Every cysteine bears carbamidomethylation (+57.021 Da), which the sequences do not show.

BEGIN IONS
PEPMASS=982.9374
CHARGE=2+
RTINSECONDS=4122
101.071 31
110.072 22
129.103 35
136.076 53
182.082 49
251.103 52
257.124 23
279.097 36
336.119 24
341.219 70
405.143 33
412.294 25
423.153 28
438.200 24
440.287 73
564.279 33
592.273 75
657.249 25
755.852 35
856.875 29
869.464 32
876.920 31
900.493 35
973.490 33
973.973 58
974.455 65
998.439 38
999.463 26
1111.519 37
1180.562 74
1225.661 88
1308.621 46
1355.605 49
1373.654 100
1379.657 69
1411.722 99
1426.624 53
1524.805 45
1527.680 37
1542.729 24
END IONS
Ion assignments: 182.082 = y(1) +Y | 438.200 = y(4) +QGA | 1180.562 = y(11) | 1308.621 = y(12) +Q | 1379.657 = y(13) +A | 1542.729 = y(14) +Y | 279.097 = b(2) +DY | 336.119 = b(3) +G | 423.153 = b(4) +S | 657.249 = b(6) +YA | 998.439 = b(9) +QGR | 1111.519 = b(10) +I | 1355.605 = b(12) +N(+0.98)E | 1426.624 = b(13) +A | 1527.680 = b(14) +T | 856.875 = b(16)++ +QG | 592.273 = y(6)-H2O | 405.143 = b(4)-H2O | 251.103 = a(2) | 257.124 = internal AQG | 101.071 = immonium Q | 136.076 = immonium Y
Likeliest peptide: DYGSYAQGRIN(+0.98)EATQGAY
Posterior probability: 90%
Formula: C84H121N23O32 | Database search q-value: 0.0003 | Order not fixed by the main ion series: D1-Y2, G8-R9, N11-E12, Q15-G16

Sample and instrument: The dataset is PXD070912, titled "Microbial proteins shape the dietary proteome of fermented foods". Recorded for this sample: material: tempeh; extract: SDS lysate, S-Trap tryptic peptides. Digestion: trypsin. Instrument: Orbitrap Exploris 480 (fragmentation by HCD).